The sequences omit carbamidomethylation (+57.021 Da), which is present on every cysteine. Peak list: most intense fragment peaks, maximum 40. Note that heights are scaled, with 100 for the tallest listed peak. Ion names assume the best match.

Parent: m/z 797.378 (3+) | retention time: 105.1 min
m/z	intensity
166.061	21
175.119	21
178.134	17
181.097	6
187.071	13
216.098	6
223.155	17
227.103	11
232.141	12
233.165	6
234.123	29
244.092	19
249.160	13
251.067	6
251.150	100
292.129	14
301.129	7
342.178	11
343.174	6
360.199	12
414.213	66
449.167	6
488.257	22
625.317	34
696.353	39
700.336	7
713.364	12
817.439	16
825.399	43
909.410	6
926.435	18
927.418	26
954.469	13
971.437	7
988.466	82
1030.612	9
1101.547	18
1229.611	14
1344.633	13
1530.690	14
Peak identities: 175.119 y_1 +R | 232.141 y_2 +G | 360.199 y_3 +Q | 488.257 y_4 +Q | 625.317 y_5 +H | 696.353 y_6 +A | 825.399 y_7 +E | 988.466 y_8 +Y | 1101.547 y_9 +I | 1229.611 y_10 +Q | 1344.633 y_11 +D | 1530.690 y_13 +GE | 251.150 b_2 +LH | 414.213 b_3 +Y | 713.364 b_6 +LGE | 343.174 y_3-NH3 | 971.437 y_8-NH3 | 223.155 a_2 | 187.071 internal GE | 216.098 internal DQ-CO | 244.092 internal DQ | 301.129 internal HY | 449.167 internal FGED
Candidate: LHYLGEFGEDQIYEAHQQGR, probability 99%
Modified residues: none | Monoisotopic mass: 2389.1087 Da | Matched intensity: 72% | Protein: Marginal zone B- and B1-cell-specific protein (MZB1, Q8WU39) | Position in protein: 144-163 | Species: Homo sapiens | Observed mass: 2389.112 Da

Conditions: Origin (species): Homo sapiens. Sample conditions: material: colon mucosa biopsy; clinical group: rheumatoid arthritis, gastrointestinal healthy; method: label-free LC-MS/MS, Q Exactive Plus, positive DDA. The method of fragmentation was HCD.